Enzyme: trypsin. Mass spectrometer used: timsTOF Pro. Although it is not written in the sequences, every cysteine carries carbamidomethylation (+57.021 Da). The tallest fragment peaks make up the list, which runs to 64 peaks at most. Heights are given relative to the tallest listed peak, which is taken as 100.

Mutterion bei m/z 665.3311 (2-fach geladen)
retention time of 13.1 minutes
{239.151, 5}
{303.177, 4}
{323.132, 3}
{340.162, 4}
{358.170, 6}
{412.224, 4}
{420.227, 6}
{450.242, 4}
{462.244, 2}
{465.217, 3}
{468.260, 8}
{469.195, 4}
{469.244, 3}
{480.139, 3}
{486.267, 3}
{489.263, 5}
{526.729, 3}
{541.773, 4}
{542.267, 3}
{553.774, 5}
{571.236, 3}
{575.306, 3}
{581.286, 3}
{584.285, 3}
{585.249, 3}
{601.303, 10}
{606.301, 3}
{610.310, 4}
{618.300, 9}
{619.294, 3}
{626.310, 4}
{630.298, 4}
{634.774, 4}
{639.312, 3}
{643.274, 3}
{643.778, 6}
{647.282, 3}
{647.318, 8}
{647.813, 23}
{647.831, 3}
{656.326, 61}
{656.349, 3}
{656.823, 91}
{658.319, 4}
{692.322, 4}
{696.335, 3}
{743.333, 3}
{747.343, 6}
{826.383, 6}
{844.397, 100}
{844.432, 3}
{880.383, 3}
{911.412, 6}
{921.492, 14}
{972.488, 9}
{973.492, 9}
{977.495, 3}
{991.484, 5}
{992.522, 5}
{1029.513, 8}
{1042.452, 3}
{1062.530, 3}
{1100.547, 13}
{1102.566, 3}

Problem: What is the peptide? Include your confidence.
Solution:
* QTQKPEEWQR [99%]

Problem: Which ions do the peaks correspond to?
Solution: y2 (303.18), b3-H2O (340.16), b3 (358.17), b4-H2O (468.26), b4-NH3 (469.24), b4 (486.27), y8-H2O++ (541.77), y8-NH3++ (542.27), y9++ (601.30), y4 (618.30), parent-H2O++ (656.33), parent-NH3++ (656.82), y5 (747.34), y6-H2O (826.38), y6 (844.40), y7 (972.49), y7 M+1 (973.49), y8 (1100.55)

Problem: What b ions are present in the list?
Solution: b3 and b4.

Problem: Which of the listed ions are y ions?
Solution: y2, y4, y5, y6, y7, y8 and y9.